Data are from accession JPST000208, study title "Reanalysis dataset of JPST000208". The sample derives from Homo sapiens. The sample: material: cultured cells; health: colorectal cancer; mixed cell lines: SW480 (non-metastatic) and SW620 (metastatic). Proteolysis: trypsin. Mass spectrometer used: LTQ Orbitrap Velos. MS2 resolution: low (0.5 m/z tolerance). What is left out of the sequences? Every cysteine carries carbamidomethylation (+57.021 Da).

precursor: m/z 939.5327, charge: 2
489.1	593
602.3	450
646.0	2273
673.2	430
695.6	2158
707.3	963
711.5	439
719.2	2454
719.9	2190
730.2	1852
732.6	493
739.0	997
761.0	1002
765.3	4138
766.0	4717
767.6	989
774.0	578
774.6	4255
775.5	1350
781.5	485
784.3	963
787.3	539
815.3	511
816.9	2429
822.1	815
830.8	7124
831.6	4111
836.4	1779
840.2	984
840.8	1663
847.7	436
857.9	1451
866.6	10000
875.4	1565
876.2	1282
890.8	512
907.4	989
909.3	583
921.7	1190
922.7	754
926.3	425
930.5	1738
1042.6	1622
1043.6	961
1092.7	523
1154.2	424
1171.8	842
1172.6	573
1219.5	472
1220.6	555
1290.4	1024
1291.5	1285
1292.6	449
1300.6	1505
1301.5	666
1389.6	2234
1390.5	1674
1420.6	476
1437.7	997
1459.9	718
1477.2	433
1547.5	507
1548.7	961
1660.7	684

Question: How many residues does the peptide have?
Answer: 18 residues.

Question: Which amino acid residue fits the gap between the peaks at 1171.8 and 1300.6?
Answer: Subtraction gives 128.8, which matches the residue mass of glutamate (E) (129.0).

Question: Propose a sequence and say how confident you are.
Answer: VVLEHEEVRAGAVSALAK - near certain, 99%

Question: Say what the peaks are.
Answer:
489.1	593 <y5>
602.3	450 <n/a>
646.0	2273 <b12²⁺>
673.2	430 <n/a>
695.6	2158 <n/a>
707.3	963 <b6>
711.5	439 <n/a>
719.2	2454 <y14²⁺>
719.9	2190 <n/a>
730.2	1852 <n/a>
732.6	493 <n/a>
739.0	997 <b14²⁺>
761.0	1002 <n/a>
765.3	4138 <b15-H2O²⁺>
766.0	4717 <n/a>
767.6	989 <n/a>
774.0	578 <n/a>
774.6	4255 <b15²⁺>
775.5	1350 <n/a>
781.5	485 <n/a>
784.3	963 <n/a>
787.3	539 <y9>
815.3	511 <n/a>
816.9	2429 <n/a>
822.1	815 <n/a>
830.8	7124 <b16²⁺>
831.6	4111 <n/a>
836.4	1779 <b7>
840.2	984 <n/a>
840.8	1663 <y16²⁺>
847.7	436 <n/a>
857.9	1451 <n/a>
866.6	10000 <b17²⁺>
875.4	1565 <n/a>
876.2	1282 <n/a>
890.8	512 <n/a>
907.4	989 <a8>
909.3	583 <n/a>
921.7	1190 <n/a>
922.7	754 <n/a>
926.3	425 <y10-NH3>
930.5	1738 <precursor-H2O²⁺>
1042.6	1622 <y11>
1043.6	961 <y11 13C>
1092.7	523 <n/a>
1154.2	424 <n/a>
1171.8	842 <y12>
1172.6	573 <n/a>
1219.5	472 <b11>
1220.6	555 <n/a>
1290.4	1024 <b12>
1291.5	1285 <n/a>
1292.6	449 <n/a>
1300.6	1505 <y13>
1301.5	666 <y13 13C>
1389.6	2234 <b13>
1390.5	1674 <b13 13C>
1420.6	476 <y14-NH3>
1437.7	997 <y14>
1459.9	718 <b14-NH3>
1477.2	433 <n/a>
1547.5	507 <b15>
1548.7	961 <y15-H2O>
1660.7	684 <b16>

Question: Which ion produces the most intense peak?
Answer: The ion b17²⁺ accounts for m/z 866.6: the first 17 residues (VVLEHEEVRAGAVSALA), charge 2+.

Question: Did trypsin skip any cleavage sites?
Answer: Total missed: 1 (after R9).

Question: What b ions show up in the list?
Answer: b6, b7, b11, b12, b13, b14, b15, b16 and b17.

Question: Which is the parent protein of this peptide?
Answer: Coatomer subunit gamma-1 (COPG1, Q9Y678), residues 480 to 497.